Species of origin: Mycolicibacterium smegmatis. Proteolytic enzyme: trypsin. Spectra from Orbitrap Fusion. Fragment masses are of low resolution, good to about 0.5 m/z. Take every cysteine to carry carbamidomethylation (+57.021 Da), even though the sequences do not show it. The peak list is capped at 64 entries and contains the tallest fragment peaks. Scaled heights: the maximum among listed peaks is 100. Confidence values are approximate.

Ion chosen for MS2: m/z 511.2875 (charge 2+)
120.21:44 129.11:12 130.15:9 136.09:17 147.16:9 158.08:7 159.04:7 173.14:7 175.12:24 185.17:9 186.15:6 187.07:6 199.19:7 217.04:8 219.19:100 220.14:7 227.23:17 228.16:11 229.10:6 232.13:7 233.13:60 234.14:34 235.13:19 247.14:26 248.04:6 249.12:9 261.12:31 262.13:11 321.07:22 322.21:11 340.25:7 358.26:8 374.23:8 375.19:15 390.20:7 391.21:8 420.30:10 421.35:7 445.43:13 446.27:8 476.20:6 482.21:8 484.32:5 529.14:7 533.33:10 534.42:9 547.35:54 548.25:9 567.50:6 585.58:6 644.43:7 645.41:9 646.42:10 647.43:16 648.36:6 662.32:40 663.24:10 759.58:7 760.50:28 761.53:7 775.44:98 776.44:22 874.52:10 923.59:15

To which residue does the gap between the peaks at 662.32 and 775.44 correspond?
Measured gap 113.12 versus residue mass 113.08: a match to leucine or isoleucine (L/I).

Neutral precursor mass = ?
1020.560 Da, i.e. (m/z − 1.00728) × 2.

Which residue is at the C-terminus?
Arginine (R).

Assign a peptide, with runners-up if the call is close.
FVIDTASLR - 0.99

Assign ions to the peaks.
ion	m/z
y1-NH3	158.08
y1	175.12
a2	219.19
b2	247.14
y3-NH3	358.26
y3	375.19
y4	446.27
y5	547.35
y5 iso1	548.25
y6-H2O	644.43
b6	647.43
b6 iso1	648.36
y6	662.32
y6 iso1	663.24
y7	775.44
y7 iso1	776.44
y8	874.52